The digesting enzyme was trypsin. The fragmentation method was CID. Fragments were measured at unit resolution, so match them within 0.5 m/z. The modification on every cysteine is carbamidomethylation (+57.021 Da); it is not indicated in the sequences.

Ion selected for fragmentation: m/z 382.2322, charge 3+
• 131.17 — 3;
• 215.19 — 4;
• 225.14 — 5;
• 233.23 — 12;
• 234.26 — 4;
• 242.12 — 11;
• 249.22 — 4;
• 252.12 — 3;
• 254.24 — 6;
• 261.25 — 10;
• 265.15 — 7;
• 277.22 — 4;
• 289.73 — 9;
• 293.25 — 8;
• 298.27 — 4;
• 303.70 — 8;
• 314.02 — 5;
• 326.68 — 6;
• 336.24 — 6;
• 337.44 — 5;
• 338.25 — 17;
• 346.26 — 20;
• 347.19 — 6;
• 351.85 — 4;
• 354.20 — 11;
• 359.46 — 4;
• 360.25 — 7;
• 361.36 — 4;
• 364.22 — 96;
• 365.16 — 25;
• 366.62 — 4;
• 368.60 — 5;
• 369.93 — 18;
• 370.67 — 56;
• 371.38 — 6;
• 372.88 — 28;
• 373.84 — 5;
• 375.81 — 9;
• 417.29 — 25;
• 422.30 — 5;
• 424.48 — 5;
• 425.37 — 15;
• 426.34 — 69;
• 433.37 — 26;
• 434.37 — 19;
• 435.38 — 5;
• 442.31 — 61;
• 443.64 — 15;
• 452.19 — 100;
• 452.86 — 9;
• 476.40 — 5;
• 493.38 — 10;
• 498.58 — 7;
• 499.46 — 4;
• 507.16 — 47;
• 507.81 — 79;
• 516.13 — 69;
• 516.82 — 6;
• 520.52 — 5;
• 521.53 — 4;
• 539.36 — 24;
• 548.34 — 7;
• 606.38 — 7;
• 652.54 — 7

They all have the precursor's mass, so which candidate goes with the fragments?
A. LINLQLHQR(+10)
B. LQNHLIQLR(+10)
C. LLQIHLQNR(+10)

Best fit: B
Count the b and y ions that match: 3 for A, 13 for B and 2 for C.

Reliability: near certain
Marked peaks: {"b2": 242.12, "y2": 298.27, "b3-H2O": 338.25, "y3": 426.34, "y7++": 452.19, "b4": 493.38, "y8++": 516.13, "y4": 539.36, "b5": 606.38, "y5": 652.54}